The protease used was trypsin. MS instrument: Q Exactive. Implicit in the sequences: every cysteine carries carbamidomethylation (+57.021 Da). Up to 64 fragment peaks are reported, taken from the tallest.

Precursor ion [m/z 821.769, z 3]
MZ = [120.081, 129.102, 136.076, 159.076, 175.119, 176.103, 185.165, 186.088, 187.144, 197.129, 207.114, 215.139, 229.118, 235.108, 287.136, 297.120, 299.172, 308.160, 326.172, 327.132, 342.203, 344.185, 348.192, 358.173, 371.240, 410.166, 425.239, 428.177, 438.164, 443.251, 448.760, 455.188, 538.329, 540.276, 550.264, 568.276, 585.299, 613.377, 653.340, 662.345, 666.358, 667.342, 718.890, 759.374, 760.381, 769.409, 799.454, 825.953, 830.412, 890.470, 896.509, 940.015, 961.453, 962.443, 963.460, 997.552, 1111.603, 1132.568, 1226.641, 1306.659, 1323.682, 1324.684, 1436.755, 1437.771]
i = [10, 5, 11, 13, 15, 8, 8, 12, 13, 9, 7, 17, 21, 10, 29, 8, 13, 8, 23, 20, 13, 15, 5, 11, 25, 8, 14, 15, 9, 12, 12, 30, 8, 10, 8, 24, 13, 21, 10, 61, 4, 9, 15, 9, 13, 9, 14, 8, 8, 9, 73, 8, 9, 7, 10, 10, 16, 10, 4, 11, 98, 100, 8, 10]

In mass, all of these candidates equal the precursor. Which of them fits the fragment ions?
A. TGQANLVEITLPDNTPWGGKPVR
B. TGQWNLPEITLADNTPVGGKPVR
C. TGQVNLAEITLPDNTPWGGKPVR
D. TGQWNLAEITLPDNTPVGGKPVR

A: TGQANLVEITLPDNTPWGGKPVR.

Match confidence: 99%
Interpreted peaks: b2 at 159.08, y1 at 175.12, internal GQ at 186.09, internal IT-CO at 187.14, internal PV at 197.13, internal IT at 215.14, internal VE at 229.12, b3 at 287.14, internal ANL at 299.17, internal LPD at 326.17, internal PDN at 327.13, internal LVE at 342.20, internal EIT at 344.19, b4 at 358.17, y3 at 371.24, internal PDNT at 428.18, internal VEIT at 443.25, y8++ at 448.76, b5-NH3 at 455.19, b6-NH3 at 568.28, b6 at 585.30, y6 at 613.38, y12-H2O++ at 653.34, y12++ at 662.35, b7-H2O at 666.36, b7-NH3 at 667.34, y13++ at 718.89, y14++ at 769.41, y7 at 799.45, y15++ at 825.95, y16++ at 890.47, y8 at 896.51, y17++ at 940.02, y9 at 997.55, y10 at 1111.60, y11 at 1226.64, y12-NH3 at 1306.66, y12 at 1323.68, y12 iso1 at 1324.68, y13 at 1436.76, y13 iso1 at 1437.77